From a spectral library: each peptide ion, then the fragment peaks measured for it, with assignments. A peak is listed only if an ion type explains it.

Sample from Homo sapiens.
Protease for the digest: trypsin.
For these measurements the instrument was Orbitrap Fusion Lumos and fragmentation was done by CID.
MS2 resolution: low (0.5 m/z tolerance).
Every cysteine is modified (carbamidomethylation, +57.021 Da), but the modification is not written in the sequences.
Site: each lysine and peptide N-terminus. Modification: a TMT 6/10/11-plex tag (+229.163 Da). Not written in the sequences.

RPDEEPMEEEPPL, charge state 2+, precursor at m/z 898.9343
326.2 29 y3
386.2 5 b1
598.4 24 b3
607.2 9 b8++
671.8 14 b9++
713.3 2 y6
727.3 7 b4
736.3 57 b10++
784.9 46 b11++
833.3 6 b12++
856.4 15 b5
889.9 5 prec-H2O++
941.4 6 y8
1084.5 3 b7
1199.5 4 y10
1213.5 9 b8
1342.6 13 b9
1411.6 5 y12
1443.6 5 a10
1453.6 2 b10-H2O
1454.5 2 b10-NH3
1471.6 100 b10
1472.6 6 b10 13C
Posterior probability: 0.99